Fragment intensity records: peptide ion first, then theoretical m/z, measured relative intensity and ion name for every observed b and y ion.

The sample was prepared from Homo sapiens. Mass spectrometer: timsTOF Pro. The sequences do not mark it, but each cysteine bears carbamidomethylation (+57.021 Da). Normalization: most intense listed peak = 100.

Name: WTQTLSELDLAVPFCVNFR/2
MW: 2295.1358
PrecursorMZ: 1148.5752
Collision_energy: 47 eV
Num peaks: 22
322.1874 25 y2
416.1928 5 b3
436.2303 44 y3
517.2405 29 b4
535.2987 19 y4
630.3246 20 b5
695.3293 24 y5
717.3566 22 b6
842.3978 30 y6
846.3992 23 b7
939.4506 100 y7
959.4833 27 b8
1038.5189 31 y8
1074.5103 23 b9
1109.5560 17 y9
1187.5942 9 b10
1222.6401 24 y10
1258.6313 23 b11
1337.6671 26 y11
1357.6998 23 b12
1450.7511 12 y12
1666.8258 10 y14

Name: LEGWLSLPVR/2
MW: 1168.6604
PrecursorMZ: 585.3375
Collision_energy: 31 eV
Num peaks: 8
243.1339 47 b2
371.2401 92 y3
484.3242 95 y4
486.2347 59 b4
571.3562 42 y5
599.3188 73 b5
684.4403 100 y6
927.5411 34 y8

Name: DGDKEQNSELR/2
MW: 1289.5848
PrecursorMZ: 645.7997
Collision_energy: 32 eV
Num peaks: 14
288.0826 20 b3
288.2030 100 y2
416.1776 41 b4
417.2456 7 y3
504.2776 38 y4
545.2202 73 b5
618.3206 29 y5
673.2787 40 b6
746.3792 71 y6
787.3217 9 b7
874.3537 15 b8
875.4218 56 y7
1003.3963 24 b9
1003.5167 9 y8

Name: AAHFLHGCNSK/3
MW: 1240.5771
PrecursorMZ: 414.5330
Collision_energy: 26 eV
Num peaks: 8
280.1404 100 b3
348.1877 83 y3
408.1951 46 y7++
508.2184 71 y4
550.2587 48 y9++
565.2399 100 y5
702.2988 92 y6
815.3829 94 y7

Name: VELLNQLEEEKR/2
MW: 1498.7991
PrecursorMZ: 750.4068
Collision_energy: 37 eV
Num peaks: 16
229.1183 86 b2
303.2139 42 y2
342.2024 73 b3
432.2565 100 y3
455.2864 34 b4
561.2991 55 y4
569.3293 58 b5
690.3417 30 y5
697.3879 26 b6
803.4258 60 y6
931.4843 38 y7
1045.5272 74 y8
1158.6113 26 y9
1197.5997 63 b10
1271.6954 12 y10
1400.7380 53 y11

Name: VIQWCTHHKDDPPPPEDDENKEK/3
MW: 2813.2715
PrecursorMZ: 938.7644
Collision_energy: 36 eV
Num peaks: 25
276.1554 10 y2
341.2183 50 b3
595.7980 33 b9++
600.7726 61 y10++
647.3359 25 y5
649.2990 44 y11++
653.3115 55 b10++
687.3283 41 b5
697.8253 100 y12++
710.8250 22 b11++
755.3388 75 y13++
759.3513 76 b12++
762.3628 25 y6
807.8777 49 b13++
856.4041 50 b14++
877.3898 10 y7
945.4292 10 y16++
1013.9587 12 y17++
1026.9652 43 b17++
1200.5378 25 y10
1237.5375 62 y20++
1270.0690 57 b21++
1297.5907 11 y11
1394.6434 25 y12
1420.6427 39 b11

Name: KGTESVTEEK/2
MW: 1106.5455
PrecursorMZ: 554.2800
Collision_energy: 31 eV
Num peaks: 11
276.1554 46 y2
405.1980 37 y3
416.2140 25 b4
602.3144 52 b6
605.3141 59 y5
692.3461 14 y6
703.3621 12 b7
832.4047 11 b8
922.4364 27 y8
961.4473 100 b9
979.4578 29 y9

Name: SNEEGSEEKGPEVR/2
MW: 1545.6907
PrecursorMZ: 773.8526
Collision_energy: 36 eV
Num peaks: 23
202.0822 25 b2
274.1874 49 y2
331.1248 58 b3
403.2299 13 y3
460.1674 22 b4
500.2827 36 y4
517.1889 27 b5
557.3042 100 y5
604.2209 12 b6
685.3992 50 y6
733.2635 23 b7
814.4418 57 y7
862.3061 13 b8
943.4843 27 y8
990.4011 20 b9
1030.5164 22 y9
1047.4225 14 b10
1087.5378 42 y10
1144.4753 6 b11
1216.5804 20 y11
1273.5178 9 b12
1345.6230 7 y12
1372.5863 6 b13

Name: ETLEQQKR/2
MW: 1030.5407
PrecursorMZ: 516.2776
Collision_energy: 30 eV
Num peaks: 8
231.0975 42 b2
303.2139 100 y2
431.2725 96 y3
559.3311 22 y4
688.3737 71 y5
729.3414 18 b6
801.4577 76 y6
902.5054 18 y7

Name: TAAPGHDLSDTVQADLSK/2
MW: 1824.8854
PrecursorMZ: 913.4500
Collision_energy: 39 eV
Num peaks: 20
147.1128 19 y1
234.1448 24 y2
341.1819 100 b4
347.2289 39 y3
398.2034 69 b5
462.2558 20 y4
533.2930 87 y5
535.2623 22 b6
650.2892 19 b7
661.3515 43 y6
760.4199 20 y7
763.3734 50 b8
861.4677 19 y8
965.4323 20 b10
1063.5266 93 y10
1165.5483 19 b12
1291.6376 20 y12
1293.6069 85 b13
1428.6965 46 y13
1479.6710 22 b15